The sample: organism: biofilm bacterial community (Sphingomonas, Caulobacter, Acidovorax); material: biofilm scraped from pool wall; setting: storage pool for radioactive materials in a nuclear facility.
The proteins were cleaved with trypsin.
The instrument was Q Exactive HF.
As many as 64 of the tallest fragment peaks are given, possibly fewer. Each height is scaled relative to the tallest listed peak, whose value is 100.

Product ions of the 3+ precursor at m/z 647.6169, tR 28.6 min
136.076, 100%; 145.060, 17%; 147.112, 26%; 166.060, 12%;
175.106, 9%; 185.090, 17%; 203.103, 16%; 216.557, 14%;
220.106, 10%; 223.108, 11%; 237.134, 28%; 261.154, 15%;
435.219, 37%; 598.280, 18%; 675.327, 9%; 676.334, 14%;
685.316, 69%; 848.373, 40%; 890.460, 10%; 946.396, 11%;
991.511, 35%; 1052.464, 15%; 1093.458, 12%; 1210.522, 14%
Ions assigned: 147.112 [y1 +K]; 261.154 [y2 +N]; 435.219 [y4 +SS]; 598.280 [y5 +Y]; 685.316 [y6 +S]; 848.373 [y7 +Y]; 1052.464 [y9 +GF]; 1210.522 [y11 +GT]; 145.060 [b2 +SG]; 946.396 [b10]; 1093.458 [b11 +F]; 136.076 [immonium Y]
Possible peptides:
#1 SGTNSFHGTGFYSYSSNK (confident, 99%)
Monoisotopic mass: 1939.8337 Da; Precursor error: -2.5 ppm; Explained intensity: 67%; Backbone bonds with an ion: 10 of 17; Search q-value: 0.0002; Neutral mass: 1939.829 Da; Order not fixed by the main ion series: S1-G2, T3-H7, G8-T9